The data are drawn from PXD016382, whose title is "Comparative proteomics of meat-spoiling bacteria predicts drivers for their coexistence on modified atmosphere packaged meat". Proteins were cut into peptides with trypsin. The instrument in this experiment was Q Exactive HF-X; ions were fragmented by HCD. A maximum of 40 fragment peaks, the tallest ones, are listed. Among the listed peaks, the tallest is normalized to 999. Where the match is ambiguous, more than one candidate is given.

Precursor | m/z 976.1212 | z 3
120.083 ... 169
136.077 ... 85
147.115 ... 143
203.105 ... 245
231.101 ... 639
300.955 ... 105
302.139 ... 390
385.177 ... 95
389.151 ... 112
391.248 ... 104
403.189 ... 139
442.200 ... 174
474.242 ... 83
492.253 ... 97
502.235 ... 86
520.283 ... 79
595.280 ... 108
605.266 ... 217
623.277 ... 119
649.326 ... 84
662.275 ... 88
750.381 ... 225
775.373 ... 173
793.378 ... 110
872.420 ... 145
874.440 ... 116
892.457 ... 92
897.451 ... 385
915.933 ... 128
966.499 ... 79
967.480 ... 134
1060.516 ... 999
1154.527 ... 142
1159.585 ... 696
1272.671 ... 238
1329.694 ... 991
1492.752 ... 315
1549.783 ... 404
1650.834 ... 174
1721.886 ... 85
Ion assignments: {"y1+": 147.115, "y14++": 872.420, "y15++": 915.933, "y19++": 1154.527, "b4-H2O+": 389.151, "b5-H2O+": 502.235, "immonium F": 120.083, "immonium Y": 136.077}
ID: DGFSLVSC[Carbamidomethyl]MVSPGFDYHDFELFTQK, probability 60%
Neutral mass: 2925.342 Da